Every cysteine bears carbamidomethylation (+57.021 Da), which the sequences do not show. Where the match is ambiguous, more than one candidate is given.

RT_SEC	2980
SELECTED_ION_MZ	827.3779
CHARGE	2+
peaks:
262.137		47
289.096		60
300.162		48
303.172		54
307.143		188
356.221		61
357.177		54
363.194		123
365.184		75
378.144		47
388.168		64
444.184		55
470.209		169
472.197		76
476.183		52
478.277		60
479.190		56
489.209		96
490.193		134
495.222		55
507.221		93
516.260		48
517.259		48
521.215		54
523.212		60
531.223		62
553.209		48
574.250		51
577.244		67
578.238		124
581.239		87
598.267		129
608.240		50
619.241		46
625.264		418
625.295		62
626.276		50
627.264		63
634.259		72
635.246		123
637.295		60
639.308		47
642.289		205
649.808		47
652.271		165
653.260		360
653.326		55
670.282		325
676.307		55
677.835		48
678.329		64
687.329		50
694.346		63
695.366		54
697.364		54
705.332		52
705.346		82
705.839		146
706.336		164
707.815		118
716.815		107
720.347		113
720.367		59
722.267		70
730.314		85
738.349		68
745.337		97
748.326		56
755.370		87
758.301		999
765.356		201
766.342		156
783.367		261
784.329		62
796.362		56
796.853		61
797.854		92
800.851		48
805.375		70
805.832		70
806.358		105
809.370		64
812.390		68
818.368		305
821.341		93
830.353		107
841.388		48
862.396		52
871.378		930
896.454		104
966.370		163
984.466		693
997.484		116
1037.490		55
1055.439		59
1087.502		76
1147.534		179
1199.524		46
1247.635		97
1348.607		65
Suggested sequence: FGTSNYIICQYCK
Posterior probability: 99%
Mods: only the fixed ones | Chemical formula: C73H108N18O22S2 | Share of listed intensity explained: 53% | Bond coverage: 8 of 12 | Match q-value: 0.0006
Peak assignments:
289.10: int. CQ
307.14: y2+
470.21: y3+
489.21: b5-H2O+
490.19: b5-NH3+
507.22: b5+
581.24: y4-NH3+
598.27: y4+
642.29: a6+
652.27: b6-H2O+
653.26: b6-NH3+
670.28: b6+
716.82: y11-NH3++
745.34: y12-NH3++
755.37: a7+
758.30: y5+
765.36: b7-H2O+
766.34: b7-NH3+
783.37: b7+
818.37: parent-H2O++
871.38: y6+
896.45: b8+
984.47: y7+
1147.53: y8+
1348.61: y10+

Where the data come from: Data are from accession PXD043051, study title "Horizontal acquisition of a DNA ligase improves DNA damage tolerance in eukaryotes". This one is from Adineta vaga. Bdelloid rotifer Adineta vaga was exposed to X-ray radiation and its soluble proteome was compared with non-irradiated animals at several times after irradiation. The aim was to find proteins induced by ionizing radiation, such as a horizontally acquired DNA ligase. Experimental condition: material: whole animal soluble protein extract. Digestion was done with trypsin. What were the spectra measured on? timsTOF Pro.